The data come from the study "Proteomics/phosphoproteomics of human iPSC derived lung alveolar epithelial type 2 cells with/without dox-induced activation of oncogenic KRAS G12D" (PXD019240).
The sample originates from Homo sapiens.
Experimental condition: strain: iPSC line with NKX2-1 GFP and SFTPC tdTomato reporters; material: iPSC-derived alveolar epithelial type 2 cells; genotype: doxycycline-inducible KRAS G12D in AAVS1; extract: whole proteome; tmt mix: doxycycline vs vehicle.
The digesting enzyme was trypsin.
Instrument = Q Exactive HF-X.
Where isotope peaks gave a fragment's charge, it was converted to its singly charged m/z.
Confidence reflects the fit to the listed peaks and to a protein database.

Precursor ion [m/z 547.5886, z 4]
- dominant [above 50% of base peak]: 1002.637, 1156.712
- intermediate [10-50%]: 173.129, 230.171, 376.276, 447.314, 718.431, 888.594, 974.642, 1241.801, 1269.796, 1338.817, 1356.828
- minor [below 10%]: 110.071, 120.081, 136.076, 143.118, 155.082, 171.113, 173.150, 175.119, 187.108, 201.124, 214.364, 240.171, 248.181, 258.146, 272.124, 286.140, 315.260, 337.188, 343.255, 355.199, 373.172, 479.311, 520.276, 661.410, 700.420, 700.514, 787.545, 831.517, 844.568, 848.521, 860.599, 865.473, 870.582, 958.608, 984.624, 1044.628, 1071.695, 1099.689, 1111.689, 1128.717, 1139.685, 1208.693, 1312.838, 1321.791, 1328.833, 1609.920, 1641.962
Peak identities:
mz,ion
376.276,y1
447.314,y2
661.410,y4
718.431,y5
831.517,y6
343.255,b1
700.514,b2
787.545,b3
888.594,b4
1002.637,b5
1099.689,b6
1156.712,b7
1269.796,b8
1356.828,b9
1641.962,b12
700.420,y5-18
870.582,b4-18
984.624,b5-18
1139.685,b7-17
1338.817,b9-18
315.260,a1
860.599,a4
974.642,a5
1071.695,a6
1128.717,a7
1241.801,a8
1328.833,a9
143.118,int. GI-28
155.082,int. PG
171.113,int. GI
173.129,int. IS-28
201.124,int. IS
258.146,int. GIS
272.124,int. GDV
286.140,int. IGD
355.199,int. PGIS
373.172,int. SIGD
230.171,intact tag
Best candidate: (tmt)-IK(tmt)STNPGISIGDVAK(tmt)
Assignment confidence: high
Theoretical neutral mass: 2186.3243 Da | Precursor error: +0.5 ppm | Bond coverage: 14 of 14 | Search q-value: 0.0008 | Residues whose order the peaks leave open: none